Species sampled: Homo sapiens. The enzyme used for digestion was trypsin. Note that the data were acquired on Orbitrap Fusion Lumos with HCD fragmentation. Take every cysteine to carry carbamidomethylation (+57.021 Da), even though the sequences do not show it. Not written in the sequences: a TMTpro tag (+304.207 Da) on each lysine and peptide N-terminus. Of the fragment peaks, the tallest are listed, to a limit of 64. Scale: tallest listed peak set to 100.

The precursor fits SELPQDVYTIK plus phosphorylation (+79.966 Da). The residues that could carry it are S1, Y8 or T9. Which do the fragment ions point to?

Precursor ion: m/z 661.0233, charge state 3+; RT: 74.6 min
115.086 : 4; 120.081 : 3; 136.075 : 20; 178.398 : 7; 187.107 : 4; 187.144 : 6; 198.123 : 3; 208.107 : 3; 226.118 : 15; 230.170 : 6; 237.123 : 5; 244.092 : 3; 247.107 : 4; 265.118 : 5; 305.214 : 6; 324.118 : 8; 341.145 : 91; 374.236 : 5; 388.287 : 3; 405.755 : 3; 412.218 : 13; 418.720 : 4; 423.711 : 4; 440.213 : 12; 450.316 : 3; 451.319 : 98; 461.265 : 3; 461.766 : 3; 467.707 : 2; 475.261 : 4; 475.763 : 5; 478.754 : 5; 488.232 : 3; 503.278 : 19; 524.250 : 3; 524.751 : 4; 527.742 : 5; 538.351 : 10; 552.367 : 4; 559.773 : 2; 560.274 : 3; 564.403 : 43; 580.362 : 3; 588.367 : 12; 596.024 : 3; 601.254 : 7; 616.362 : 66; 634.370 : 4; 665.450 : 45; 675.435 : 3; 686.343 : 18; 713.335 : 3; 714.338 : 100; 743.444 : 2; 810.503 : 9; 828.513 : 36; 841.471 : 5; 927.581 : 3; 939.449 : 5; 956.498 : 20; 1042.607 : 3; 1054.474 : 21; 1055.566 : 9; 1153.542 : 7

b3+ at 714.338, y4+ at 828.513 and b6+ at 1054.474 can be explained by S1 but not by Y8. For y3+ at 665.450, b3+ at 714.338 and y4+ at 828.513, S1 gives a match and placement on T9 gives none. S1 carries the modification: S(ph)ELPQDVYTIK.

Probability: 0.99
Explained peaks:
  714.338 b3+
  451.319 y1+
  341.145 internal-PQD
  616.362 b3-H3PO4+
  665.450 y3+
  564.403 y2+
  828.513 y4+
  1054.474 b6+
  956.498 b6-H3PO4+
  136.075 immonium Y
  503.278 b2-H3PO4+
  686.343 a3+
  226.118 internal-PQ
  440.213 internal-PQDV
  1055.566 b7-H3PO4+
  810.503 y4-H2O+
  1153.542 b7+
  601.254 b2+
  305.214 cleaved tag
  265.118 internal-YT
  237.123 internal-YT-CO
  841.471 b5-H3PO4+
  939.449 b5+
  634.370 y8++
  247.107 internal-YT-H2O
  1042.607 y6+
  244.092 internal-QD
  405.755 y4-H2O++
  927.581 y5+
  198.123 internal-PQ-CO